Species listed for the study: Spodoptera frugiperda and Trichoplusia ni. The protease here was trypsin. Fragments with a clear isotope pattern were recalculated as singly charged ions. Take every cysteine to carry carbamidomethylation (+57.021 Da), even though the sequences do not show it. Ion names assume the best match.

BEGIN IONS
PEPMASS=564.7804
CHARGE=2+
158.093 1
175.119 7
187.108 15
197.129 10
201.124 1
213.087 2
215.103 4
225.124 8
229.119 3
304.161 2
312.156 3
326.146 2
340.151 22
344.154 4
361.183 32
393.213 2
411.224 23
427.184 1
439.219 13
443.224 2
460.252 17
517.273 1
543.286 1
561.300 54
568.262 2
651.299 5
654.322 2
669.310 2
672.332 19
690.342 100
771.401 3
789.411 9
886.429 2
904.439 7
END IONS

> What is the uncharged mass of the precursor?
Taking the proton mass 1.00728 off the m/z and then multiplying by 2 gives 1127.546 Da.

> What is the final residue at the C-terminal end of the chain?
That is arginine (R).

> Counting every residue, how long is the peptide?
10 residues long.

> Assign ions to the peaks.
y(1) +R	175.119
y(2) +E	304.161
y(3) +G	361.183
y(4) +V	460.252
y(5) +T	561.300
y(6) +E	690.342
y(7) +V	789.411
y(8) +D	904.439
b(2) +[Gln->pyro-Glu]-QI	225.124
b(3) +D	340.151
b(4) +V	439.219
b(5) +E	568.262
b(6) +T	669.310
y(1)-NH3	158.093
y(3)-NH3	344.154
y(4)-NH3	443.224
y(5)-H2O	543.286
y(6)-H2O	672.332
y(7)-H2O	771.401
y(8)-H2O	886.429
b(6)-H2O	651.299
a(2)	197.129
a(3)	312.156
a(4)	411.224
int. DV-CO	187.108
int. TV	201.124
int. DV	215.103
int. ID	229.119

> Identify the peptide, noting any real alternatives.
{"[Gln->pyro-Glu]-QIDVETVGER": "very strong, 99%"}

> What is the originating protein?
SFRICE_013406 (SFRICE_013406, A0A2H1WEN9, Spodoptera frugiperda), residues 39 to 48; it is shared, with other genes numbering 1.

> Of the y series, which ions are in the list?
y1, y2, y3, y4, y5, y6, y7 and y8.

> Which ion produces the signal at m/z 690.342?
The ion at m/z 690.342 is y(6), corresponding to the last 6 residues (ETVGER), charge 1+.

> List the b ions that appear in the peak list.
b2, b3, b4, b5 and b6.